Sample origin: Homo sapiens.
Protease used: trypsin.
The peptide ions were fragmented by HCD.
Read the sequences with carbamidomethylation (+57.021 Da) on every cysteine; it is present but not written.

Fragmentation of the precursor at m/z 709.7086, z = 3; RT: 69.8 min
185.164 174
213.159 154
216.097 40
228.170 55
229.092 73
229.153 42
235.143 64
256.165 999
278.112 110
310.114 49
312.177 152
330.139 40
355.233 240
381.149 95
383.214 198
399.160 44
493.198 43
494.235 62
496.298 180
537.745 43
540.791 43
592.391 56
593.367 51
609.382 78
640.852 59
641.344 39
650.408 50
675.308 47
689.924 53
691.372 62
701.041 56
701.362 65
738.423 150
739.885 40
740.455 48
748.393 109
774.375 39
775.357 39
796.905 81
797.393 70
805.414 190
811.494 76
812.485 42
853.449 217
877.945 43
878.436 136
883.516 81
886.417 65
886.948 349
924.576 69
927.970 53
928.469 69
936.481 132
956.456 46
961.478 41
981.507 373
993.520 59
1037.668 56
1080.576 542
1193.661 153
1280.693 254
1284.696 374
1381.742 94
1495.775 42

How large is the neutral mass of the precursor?
The calculation (m/z − 1.00728) × 3 returns 2126.104 Da.

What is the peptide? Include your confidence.
[Carbamyl]-VLVYNNTSIVQDEILAHR
Est. probability: 0.99

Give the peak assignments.
312.177 (y2), 383.214 (y3), 496.298 (y4), 609.382 (y5), 738.423 (y6), 853.449 (y7), 981.507 (y8), 1080.576 (y9), 540.791 (y9(2+)), 1193.661 (y10), 1280.693 (y11), 640.852 (y11(2+)), 1381.742 (y12), 691.372 (y12(2+)), 1495.775 (y13), 748.393 (y13(2+)), 805.414 (y14(2+)), 886.948 (y15(2+)), 936.481 (y16(2+)), 256.165 (b2), 355.233 (b3), 739.885 (y13-NH3(2+)), 796.905 (y14-NH3(2+)), 877.945 (y15-H2O(2+)), 878.436 (y15-NH3(2+)), 927.970 (y16-NH3(2+)), 228.170 (a2), 185.164 (int(LV-CO)), 213.159 (int(LV)), 216.097 (int(NT)), 229.092 (int(NN)), 278.112 (int(YN)), 330.139 (int(NNT)), 928.469 (y16-NH3(2+) iso1)

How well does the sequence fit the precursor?
With a calculated m/z of 709.7113, the error comes to -3.8 ppm.

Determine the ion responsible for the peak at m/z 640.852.
The peak at m/z 640.852 comes from y11(2+), that is, the last 11 residues (SIVQDEILAHR), charge 2+.